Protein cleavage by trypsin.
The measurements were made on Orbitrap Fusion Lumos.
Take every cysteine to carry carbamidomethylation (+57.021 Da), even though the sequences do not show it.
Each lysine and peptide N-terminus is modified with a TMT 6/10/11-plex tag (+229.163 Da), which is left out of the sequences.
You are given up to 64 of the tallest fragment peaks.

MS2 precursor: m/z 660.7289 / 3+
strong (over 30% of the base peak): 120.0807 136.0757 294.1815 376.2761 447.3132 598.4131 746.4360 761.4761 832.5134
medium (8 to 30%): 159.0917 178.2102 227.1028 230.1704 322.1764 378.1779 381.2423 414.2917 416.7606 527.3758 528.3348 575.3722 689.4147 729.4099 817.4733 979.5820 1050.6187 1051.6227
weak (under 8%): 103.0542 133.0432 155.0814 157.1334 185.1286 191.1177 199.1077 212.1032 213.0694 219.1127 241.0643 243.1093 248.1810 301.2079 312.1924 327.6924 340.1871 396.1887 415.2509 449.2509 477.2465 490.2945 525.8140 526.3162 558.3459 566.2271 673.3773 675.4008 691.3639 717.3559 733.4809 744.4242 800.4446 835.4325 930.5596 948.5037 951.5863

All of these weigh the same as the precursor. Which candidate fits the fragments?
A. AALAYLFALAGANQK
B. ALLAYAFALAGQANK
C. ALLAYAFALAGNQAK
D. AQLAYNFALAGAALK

ALLAYAFALAGNQAK, option C.

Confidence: confident, 99%
Labelled peaks: 120.0807 is immonium F | 136.0757 is immonium Y | 157.1334 is int(LA-CO) | 185.1286 is int(LA) | 191.1177 is int(AF-CO) | 219.1127 is int(AF) | 230.1704 is intact tag | 243.1093 is int(NQ) | 301.2079 is b1 | 376.2761 is y1 | 414.2917 is b2 | 447.3132 is y2 | 527.3758 is b3 | 558.3459 is y3-NH3 | 575.3722 is y3 | 598.4131 is b4 | 689.4147 is y4 | 729.4099 is y5-NH3 | 733.4809 is a5 | 746.4360 is y5 | 761.4761 is b5 | 800.4446 is y6-NH3 | 817.4733 is y6 | 832.5134 is b6 | 930.5596 is y7 | 951.5863 is a7 | 979.5820 is b7 | 1050.6187 is b8 | 1051.6227 is b8 13C